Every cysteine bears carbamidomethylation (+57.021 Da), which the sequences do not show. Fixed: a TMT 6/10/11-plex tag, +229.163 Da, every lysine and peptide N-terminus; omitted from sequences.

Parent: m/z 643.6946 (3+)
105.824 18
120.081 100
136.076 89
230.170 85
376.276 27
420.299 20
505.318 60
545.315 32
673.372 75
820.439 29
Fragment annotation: y1 376.276; y2 505.318; b3 545.315; b4 673.372; b5 820.439; immonium F 120.081; immonium Y 136.076; whole tag 230.170
What it could be:
1. LSDQFYNTLIEK, 0.90
Mods: only the fixed ones
Monoisotopic mass: 1928.0661 Da
Mass error: -2.1 ppm
Matched intensity: 93%
Taxon: Danio rerio
Order not fixed by the main ion series: L1-D3, Y6-I10

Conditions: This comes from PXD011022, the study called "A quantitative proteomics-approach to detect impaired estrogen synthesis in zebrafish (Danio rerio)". Material from Danio rerio was analysed. Sample details: material: testis; time: 21 days exposure. Protein digestion was performed with trypsin. Mass spectrometer: Q Exactive.